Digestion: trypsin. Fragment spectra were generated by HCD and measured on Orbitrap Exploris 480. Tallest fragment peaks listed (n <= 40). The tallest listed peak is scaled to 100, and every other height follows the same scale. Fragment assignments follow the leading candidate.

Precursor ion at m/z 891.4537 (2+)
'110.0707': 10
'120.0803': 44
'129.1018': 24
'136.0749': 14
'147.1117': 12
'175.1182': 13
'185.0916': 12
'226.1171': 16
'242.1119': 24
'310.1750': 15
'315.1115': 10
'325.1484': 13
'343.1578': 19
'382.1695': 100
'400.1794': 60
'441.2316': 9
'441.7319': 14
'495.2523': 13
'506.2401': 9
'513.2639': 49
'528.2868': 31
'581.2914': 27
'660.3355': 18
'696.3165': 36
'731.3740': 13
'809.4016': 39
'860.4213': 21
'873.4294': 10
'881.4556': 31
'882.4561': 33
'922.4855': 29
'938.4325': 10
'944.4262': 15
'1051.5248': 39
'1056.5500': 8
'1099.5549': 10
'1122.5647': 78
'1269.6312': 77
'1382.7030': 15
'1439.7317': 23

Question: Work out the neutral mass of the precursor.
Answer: 1780.893 Da, calculated as (m/z − 1.00728) × 2.

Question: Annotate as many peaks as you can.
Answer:
- 382.1695: b(5)-H2O
- 1122.5647: y(10)
- 1269.6312: y(11)
- 400.1794: b(5)
- 513.2639: b(6)
- 120.0803: F immonium
- 809.4016: y(7)
- 1051.5248: y(9)
- 696.3165: y(6)
- 922.4855: y(8)
- 581.2914: y(5)
- 129.1018: y(1)-H2O
- 242.1119: b(3)
- 1439.7317: y(13)
- 860.4213: b(9)
- 343.1578: b(4)
- 660.3355: b(7)
- 310.1750: y(2)
- 1382.7030: y(12)
- 136.0749: Y immonium
- 325.1484: b(4)-H2O
- 495.2523: b(6)-H2O
- 731.3740: b(8)
- 185.0916: b(2)
- 147.1117: y(1)

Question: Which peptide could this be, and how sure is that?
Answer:
#1 [Acetyl]-AAGTGLFAEILDGDVYK (almost certain)

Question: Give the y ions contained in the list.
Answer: y1, y2, y5, y6, y7, y8, y9, y10, y11, y12 and y13.